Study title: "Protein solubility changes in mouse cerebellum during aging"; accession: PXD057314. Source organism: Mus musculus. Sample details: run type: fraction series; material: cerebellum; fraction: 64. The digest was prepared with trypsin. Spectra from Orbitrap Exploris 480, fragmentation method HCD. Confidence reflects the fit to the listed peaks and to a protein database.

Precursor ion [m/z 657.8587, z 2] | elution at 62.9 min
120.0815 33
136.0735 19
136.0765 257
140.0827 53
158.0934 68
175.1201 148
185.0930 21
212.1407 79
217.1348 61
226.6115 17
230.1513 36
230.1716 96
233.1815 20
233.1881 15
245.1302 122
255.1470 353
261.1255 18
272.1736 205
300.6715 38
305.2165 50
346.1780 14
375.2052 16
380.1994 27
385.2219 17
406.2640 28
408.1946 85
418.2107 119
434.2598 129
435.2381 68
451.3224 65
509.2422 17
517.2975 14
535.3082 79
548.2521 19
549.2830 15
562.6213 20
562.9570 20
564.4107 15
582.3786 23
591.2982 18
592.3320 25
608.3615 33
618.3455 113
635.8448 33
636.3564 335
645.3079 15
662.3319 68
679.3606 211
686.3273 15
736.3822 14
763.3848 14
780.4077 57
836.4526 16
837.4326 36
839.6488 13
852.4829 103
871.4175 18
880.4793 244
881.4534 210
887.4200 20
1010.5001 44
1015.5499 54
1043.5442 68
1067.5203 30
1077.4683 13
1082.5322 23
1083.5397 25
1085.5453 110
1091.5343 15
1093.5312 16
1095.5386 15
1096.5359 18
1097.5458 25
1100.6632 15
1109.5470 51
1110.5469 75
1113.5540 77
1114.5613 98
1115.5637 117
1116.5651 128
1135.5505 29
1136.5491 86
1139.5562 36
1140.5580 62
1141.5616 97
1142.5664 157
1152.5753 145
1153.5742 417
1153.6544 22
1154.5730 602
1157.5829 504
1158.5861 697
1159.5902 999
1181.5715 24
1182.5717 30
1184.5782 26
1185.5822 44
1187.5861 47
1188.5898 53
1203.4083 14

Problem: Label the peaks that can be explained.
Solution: 120.0815 -> imm(F), 136.0765 -> imm(Y), 158.0934 -> y_1-NH3, 175.1201 -> y_1, 255.1470 -> y_2-NH3, 272.1736 -> y_2, 305.2165 -> cleaved tag, 346.1780 -> int TPF, 406.2640 -> a_1, 408.1946 -> int PFY, 418.2107 -> y_3-NH3, 434.2598 -> b_1, 435.2381 -> y_3, 509.2422 -> int TPFY, 517.2975 -> b_2-H2O, 535.3082 -> b_2, 608.3615 -> a_3, 618.3455 -> b_3-H2O, 636.3564 -> b_3, 662.3319 -> y_5-NH3, 679.3606 -> y_5, 763.3848 -> y_6-NH3, 780.4077 -> y_6, 852.4829 -> a_5, 880.4793 -> b_5, 881.4534 -> y_7, 1015.5499 -> a_6, 1043.5442 -> b_6

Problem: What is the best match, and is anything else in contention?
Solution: (tmtpro)-ETTPFYPR - almost certain, 99%

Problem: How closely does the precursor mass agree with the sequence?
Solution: The calculated value is m/z 657.8543, and the resulting error is +6.7 ppm.

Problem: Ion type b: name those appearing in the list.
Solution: b1, b2, b3, b5 and b6.